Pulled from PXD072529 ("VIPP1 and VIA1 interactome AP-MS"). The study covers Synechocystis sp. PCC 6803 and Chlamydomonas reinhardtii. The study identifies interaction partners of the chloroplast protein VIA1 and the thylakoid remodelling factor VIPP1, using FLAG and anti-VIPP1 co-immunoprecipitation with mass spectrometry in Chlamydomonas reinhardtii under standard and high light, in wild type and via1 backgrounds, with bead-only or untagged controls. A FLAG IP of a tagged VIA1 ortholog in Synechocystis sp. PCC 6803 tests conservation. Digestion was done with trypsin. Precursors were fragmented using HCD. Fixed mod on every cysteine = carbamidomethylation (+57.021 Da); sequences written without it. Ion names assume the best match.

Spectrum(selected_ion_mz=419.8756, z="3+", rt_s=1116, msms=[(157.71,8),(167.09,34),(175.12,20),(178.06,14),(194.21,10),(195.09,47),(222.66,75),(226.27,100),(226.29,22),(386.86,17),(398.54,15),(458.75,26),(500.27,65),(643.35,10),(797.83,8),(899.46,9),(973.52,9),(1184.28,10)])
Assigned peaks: {"175.12": "y1 +R", "222.66": "y3^2 +IR", "458.75": "y8^2", "195.09": "b2 +GH", "643.35": "y5-NH3", "899.46": "y8-NH3", "167.09": "a2", "398.54": "prec-CH4SO^3"}
Candidates, best first:
1. GHM(ox)AANTDIRR	90%
Theoretical neutral mass: 1256.6044 Da
Backbone bonds with an ion: 4 of 10
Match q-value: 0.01
Species: Chlamydomonas reinhardtii
Observed mass: 1256.605 Da